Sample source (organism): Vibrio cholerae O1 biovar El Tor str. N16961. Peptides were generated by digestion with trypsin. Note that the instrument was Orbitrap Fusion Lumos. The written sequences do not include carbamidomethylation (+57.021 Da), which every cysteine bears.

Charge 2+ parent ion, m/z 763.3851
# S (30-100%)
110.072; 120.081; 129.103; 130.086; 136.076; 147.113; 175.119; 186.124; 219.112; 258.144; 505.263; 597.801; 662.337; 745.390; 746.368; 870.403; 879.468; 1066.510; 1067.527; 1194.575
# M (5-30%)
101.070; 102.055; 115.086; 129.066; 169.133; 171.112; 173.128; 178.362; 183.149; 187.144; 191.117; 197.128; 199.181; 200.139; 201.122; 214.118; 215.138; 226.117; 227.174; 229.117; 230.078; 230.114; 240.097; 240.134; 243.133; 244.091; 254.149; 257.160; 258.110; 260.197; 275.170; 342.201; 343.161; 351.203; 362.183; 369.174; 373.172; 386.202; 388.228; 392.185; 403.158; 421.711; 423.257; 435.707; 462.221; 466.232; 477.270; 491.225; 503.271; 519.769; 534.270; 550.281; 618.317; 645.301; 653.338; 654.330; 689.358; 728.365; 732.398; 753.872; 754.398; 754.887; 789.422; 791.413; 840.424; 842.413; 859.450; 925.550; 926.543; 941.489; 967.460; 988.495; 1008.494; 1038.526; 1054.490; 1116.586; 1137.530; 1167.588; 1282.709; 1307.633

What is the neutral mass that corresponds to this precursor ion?
With 1.00728 as the proton mass, (m/z − 1.00728) × 2 = 1524.756 Da.

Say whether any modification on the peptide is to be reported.
No reportable modification.

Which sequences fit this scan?
AFIGEEFTKDNVR, confident, 99%

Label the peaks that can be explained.
immonium E = 102.055 | immonium F = 120.081 | y1 = 175.119 | a2 = 191.117 | b2 = 219.112 | y2-NH3 = 257.160 | y3 = 388.228 | y10^2 = 597.801 | y11^2 = 654.330 | y6 = 732.398 | y7 = 879.468 | y8 = 1008.494 | y10 = 1194.575